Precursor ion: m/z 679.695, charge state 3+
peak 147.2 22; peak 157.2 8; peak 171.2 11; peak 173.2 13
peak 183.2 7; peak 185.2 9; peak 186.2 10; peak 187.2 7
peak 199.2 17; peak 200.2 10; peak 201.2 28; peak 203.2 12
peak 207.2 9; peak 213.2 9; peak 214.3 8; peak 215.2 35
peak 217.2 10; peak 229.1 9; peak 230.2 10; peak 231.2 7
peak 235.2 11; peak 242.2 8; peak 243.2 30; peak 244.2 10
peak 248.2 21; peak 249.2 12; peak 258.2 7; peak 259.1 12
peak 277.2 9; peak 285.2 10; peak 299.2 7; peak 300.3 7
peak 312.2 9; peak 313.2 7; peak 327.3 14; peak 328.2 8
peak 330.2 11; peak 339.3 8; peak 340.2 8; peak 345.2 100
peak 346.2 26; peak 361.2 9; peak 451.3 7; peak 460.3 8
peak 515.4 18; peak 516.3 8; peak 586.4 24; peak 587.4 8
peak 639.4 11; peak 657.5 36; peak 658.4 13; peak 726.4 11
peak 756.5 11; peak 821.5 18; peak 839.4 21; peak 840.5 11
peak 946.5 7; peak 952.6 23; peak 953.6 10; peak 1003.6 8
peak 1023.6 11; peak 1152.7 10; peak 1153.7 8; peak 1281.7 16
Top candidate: AAEMVHSLIAEEVAAGIPTK [confident]
Chemical formula: C89H149N23O29S | Calculated mass: 2036.0612 Da | Measured neutral mass: 2036.063 Da
Peak annotations: y1 at 147.2 | y3++ at 173.2 | y2 at 248.2 | y5++ at 258.2 | y3-H2O at 327.3 | y3 at 345.2 | y5 at 515.4 | y5 isotope at 516.3 | y6 at 586.4 | y6 isotope at 587.4 | b6 at 639.4 | y7 at 657.5 | y7 isotope at 658.4 | b7 or b14++ at 726.4 | y8 at 756.5 | b8-H2O at 821.5 | b8 at 839.4 | b8 isotope at 840.5 | b9 at 952.6 | b9 isotope at 953.6 | b10 at 1023.6 | b11 at 1152.7 | b11 isotope at 1153.7 | b12 at 1281.7

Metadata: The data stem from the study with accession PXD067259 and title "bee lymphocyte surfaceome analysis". Sample origin: Apis mellifera. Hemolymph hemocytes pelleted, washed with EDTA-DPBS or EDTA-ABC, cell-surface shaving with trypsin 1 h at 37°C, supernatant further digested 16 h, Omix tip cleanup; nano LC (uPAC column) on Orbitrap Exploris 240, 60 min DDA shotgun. Conditions of this sample: material: hemocytes; extract: cell-surface tryptic shaving peptides. Protein cleavage by trypsin. For these measurements the instrument was Orbitrap Exploris 240 and fragmentation was done by HCD. MS2 resolution: low (0.5 m/z tolerance).